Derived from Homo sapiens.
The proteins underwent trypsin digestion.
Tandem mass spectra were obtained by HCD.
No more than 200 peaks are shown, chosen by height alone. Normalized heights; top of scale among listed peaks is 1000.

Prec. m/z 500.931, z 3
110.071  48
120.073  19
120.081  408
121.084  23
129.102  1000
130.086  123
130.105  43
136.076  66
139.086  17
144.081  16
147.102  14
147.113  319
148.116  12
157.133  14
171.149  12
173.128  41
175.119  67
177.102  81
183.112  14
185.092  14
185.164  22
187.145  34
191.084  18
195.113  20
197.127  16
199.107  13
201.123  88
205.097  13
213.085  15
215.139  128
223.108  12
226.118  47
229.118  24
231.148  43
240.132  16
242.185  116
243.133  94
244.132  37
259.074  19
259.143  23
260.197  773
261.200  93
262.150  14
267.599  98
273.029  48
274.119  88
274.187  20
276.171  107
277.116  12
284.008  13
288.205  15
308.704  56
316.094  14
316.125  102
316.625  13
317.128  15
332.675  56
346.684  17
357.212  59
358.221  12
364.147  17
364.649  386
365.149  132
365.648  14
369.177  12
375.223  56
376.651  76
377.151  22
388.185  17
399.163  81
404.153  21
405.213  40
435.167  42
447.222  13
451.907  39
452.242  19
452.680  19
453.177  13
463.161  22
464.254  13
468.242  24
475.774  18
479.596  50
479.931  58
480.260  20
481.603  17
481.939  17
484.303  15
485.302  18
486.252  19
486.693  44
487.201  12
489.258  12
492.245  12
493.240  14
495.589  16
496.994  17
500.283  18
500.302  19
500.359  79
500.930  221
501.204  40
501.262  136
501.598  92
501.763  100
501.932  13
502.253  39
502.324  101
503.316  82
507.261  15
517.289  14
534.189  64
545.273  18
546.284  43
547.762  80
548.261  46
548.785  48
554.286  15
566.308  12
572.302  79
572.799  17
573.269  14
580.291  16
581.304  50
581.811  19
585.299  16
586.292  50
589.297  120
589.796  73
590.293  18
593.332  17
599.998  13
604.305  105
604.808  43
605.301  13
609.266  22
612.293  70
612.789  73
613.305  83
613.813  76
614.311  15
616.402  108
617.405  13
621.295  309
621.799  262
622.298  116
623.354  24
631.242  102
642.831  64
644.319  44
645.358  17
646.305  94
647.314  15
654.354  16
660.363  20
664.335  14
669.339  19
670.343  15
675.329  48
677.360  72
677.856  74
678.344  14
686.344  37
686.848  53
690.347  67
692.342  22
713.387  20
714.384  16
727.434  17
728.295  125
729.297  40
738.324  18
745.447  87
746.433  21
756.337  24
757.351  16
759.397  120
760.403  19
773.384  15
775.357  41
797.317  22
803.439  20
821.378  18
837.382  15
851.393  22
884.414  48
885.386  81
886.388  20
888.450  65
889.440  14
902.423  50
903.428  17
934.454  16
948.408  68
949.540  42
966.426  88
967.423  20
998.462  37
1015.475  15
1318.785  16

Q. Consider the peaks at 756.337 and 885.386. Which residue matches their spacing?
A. Here the gap is 129.049, a match for glutamate (E) with its residue mass of 129.043.

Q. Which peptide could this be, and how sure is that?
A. FKEM[+15.9949]GFELKDIK
Confidence in the match: 0.99

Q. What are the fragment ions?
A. imm(F) 120.081 | imm(F) isotope 121.084 | y1-H2O 129.102 | y1-NH3 130.086 | y1-H2O isotope 130.105 | y1 147.113 | y1 isotope 148.116 | y2-H2O 242.185 | b2-NH3 259.143 | y2 260.197 | y2 isotope 261.200 | b2 276.171 | y5++ 308.704 | y3-H2O 357.212 | y3 375.223 | b3-NH3 388.185 | b3 405.213 | int. GFEL 447.222 | y11+++ 451.907 | y11+++ isotope 452.242 | parent-CH4SO+++ 479.596 | parent-CH4SO+++ isotope 479.931 | y4-H2O 485.302 | int. ELKD 486.252 | parent+++ 500.930 | parent+++ isotope 501.262 | parent+++ 2nd isotope 501.598 | parent+++ 3rd isotope 501.932 | y4 503.316 | b5-CH4SO 545.273 | y9++ 548.785 | y10-H2O++ 604.305 | y10-H2O++ isotope 604.808 | b5 609.266 | b10-H2O++ 612.293 | b10-NH3++ 612.789 | y10++ 613.305 | y5 616.402 | y5 isotope 617.405 | b10++ 621.295 | b10++ isotope 621.799 | b10++ 2nd isotope 622.298 | y11-CH4SO++ 645.358 | y11++ 677.360 | y11++ isotope 677.856 | b6-CH4SO 692.342 | y6-H2O 727.434 | b6-H2O 738.324 | y6 745.447 | b6 756.337 | b7-CH4SO 821.378 | b7 885.386 | b7 isotope 886.388 | y8 949.540 | b8 998.462